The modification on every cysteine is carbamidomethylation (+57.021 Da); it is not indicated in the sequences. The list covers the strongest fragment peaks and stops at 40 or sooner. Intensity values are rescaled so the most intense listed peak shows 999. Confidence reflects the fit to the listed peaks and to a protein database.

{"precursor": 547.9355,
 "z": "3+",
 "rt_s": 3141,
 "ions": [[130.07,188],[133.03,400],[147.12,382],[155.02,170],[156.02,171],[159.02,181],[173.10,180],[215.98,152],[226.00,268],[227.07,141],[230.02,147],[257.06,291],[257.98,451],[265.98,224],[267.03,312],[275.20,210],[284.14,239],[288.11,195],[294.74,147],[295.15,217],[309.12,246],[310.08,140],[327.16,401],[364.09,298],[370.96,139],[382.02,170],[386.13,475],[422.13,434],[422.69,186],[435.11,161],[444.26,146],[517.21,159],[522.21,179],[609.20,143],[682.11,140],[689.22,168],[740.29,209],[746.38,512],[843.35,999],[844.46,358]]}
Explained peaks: 147.12 y1, 275.20 y2, 517.21 y4, 746.38 y7, 843.35 y8, 422.13 y8^2, 295.15 b2, 130.07 y1-NH3, 364.09 b3-H2O, 435.11 b4-H2O, 522.21 b5-H2O, 267.03 a2, 844.46 y8 13C
Top candidate: FFSASCVPGATIEQK
Match probability: 99%
Modified residues: only the fixed ones | Elemental formula: C73H112N18O23S | Precursor mass error: -1.3 ppm | Backbone bonds with an ion: 6 of 14 | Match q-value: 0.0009 | Observed mass: 1640.785 Da | Residues whose order the peaks leave open: S3-V7, G9-T11, I12-E13

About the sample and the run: Protease for the digest: trypsin. Fragmentation method: HCD. MS2 resolution: low (0.5 m/z tolerance).